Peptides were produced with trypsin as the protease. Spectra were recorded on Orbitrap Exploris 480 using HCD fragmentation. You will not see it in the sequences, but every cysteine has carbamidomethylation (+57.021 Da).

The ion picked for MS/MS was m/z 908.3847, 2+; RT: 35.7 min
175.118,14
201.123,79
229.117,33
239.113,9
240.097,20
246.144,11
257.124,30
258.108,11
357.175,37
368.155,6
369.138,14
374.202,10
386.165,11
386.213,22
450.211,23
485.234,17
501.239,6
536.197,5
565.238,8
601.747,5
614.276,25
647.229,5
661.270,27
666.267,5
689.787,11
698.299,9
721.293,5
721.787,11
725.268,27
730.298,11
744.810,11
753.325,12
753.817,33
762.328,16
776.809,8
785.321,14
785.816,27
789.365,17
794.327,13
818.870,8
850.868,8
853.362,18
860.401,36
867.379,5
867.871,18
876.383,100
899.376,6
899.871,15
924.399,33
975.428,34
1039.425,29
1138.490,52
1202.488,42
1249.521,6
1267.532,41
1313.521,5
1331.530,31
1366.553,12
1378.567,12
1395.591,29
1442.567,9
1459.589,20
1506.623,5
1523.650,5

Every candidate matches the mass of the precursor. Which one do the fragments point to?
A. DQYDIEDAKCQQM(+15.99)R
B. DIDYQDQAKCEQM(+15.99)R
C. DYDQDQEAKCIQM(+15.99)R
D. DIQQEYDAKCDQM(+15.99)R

DIQQEYDAKCDQM(+15.99)R, labeled D.

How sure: high
Identified fragments:
| m/z | ion |
|---|---|
| 876.383 | precursor-CH4SO++ |
| 201.123 | a2 |
| 1138.490 | y9-CH4SO |
| 1202.488 | y9 |
| 1267.532 | y10-CH4SO |
| 357.175 | b3 |
| 860.401 | y7-CH4SO |
| 975.428 | y8-CH4SO |
| 229.117 | b2 |
| 924.399 | y7 |
| 1331.530 | y10 |
| 257.124 | QQ internal |
| 1039.425 | y8 |
| 1395.591 | y11-CH4SO |
| 725.268 | y5 |
| 785.816 | y12-NH3++ |
| 661.270 | y5-CH4SO |
| 614.276 | b5 |
| 450.211 | y3 |
| 386.213 | y3-CH4SO |
| 1459.589 | y11 |
| 240.097 | QE-H2O internal |
| 853.362 | y6 |
| 789.365 | y6-CH4SO |
| 485.234 | b4 |
| 762.328 | y12-CH4SO++ |
| 899.871 | precursor-NH3++ |
| 175.118 | y1 |
| 785.321 | y12-H2O++ |
| 794.327 | y12++ |
| 1366.553 | b11 |
| 258.108 | QE internal |
| 721.787 | y11-NH3++ |
| 730.298 | y11++ |
| 386.165 | QQE internal |
| 1442.567 | y11-NH3 |
| 698.299 | y11-CH4SO++ |
| 565.238 | y4 |
| 850.868 | y13++ |
| 818.870 | y13-CH4SO++ |
| 899.376 | precursor-H2O++ |
| 501.239 | y4-CH4SO |
| 368.155 | QQE-H2O internal |
| 721.293 | y11-H2O++ |
| 1313.521 | y10-H2O |
| 1523.650 | y12-CH4SO |
| 536.197 | QEYD internal |
| 601.747 | y9++ |
| 666.267 | y10++ |